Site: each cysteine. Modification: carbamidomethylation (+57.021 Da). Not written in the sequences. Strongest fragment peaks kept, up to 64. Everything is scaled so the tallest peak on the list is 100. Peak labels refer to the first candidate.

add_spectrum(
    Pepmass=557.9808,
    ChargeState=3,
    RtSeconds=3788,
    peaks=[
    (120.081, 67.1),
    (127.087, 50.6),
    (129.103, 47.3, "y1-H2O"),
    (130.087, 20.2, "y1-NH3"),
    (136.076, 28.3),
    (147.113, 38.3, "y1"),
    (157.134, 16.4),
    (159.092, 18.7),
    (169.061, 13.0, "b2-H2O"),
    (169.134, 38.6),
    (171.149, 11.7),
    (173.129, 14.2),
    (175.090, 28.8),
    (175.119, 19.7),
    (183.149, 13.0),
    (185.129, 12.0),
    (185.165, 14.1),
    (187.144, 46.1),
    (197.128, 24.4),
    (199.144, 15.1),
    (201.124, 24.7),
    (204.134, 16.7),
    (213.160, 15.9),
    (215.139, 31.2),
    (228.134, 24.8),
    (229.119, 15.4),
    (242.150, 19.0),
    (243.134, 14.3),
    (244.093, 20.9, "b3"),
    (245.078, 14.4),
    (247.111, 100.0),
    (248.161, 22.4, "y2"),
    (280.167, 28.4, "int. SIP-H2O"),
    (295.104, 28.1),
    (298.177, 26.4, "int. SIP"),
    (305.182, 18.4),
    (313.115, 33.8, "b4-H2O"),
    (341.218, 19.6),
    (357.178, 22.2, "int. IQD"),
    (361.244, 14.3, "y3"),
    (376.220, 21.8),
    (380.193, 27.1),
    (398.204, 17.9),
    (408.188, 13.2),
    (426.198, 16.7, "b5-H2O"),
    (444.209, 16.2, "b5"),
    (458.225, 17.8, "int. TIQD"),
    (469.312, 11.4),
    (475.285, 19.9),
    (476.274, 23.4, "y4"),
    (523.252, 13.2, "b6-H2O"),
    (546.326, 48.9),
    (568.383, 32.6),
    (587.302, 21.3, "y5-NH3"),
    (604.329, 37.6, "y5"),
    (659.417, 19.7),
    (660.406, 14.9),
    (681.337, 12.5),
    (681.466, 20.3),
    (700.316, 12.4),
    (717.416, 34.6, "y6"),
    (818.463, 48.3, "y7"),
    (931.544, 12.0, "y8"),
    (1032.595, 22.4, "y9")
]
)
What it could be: {"EGGSIPVTLTIQDLTK": 0.99}
Intensity explained: 35%; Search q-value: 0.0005; Order not shown by the fragments: E1-G3, S4-I5, P6-V7

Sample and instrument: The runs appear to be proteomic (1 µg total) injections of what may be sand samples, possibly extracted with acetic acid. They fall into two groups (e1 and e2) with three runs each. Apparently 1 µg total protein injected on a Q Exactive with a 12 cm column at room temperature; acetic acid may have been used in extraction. Protein cleavage by trypsin. Fragmentation type: HCD.